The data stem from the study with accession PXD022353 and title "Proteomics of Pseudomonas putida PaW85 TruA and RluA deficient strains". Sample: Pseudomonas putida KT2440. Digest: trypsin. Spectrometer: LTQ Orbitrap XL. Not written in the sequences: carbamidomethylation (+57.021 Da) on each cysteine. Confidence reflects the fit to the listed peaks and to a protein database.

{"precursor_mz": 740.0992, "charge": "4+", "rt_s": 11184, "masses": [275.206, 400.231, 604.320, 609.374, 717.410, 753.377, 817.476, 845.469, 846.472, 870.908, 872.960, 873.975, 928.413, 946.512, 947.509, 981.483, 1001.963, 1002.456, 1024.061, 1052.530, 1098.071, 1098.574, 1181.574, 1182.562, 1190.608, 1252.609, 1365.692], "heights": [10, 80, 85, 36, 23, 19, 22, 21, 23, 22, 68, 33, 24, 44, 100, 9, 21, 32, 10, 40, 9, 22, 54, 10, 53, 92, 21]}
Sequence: GLKPVNWCFDCGSALAEAEVEYADKK
Assignment confidence: 90%
Other contenders: none in contention
Formula: C130H197N33O42S2; Calculated mass: 2956.3735 Da; Error: -2.0 ppm; Matched intensity: 39%; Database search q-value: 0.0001; Protein's organism: Pseudomonas putida
Assignments: 275.206 y2, 609.374 b6, 753.377 y6, 870.908 y16++, 928.413 y17++, 981.483 y8, 1001.963 y18++, 1002.456 y18++ M+1, 1052.530 y9, 1181.574 y10, 1252.609 y11, 1365.692 y12
Probably co-isolated: GMVGWTQIGFPGAR (2+), giving 400.231 y4, 604.320 y6, 717.410 y7, 845.469 y8, 946.512 y9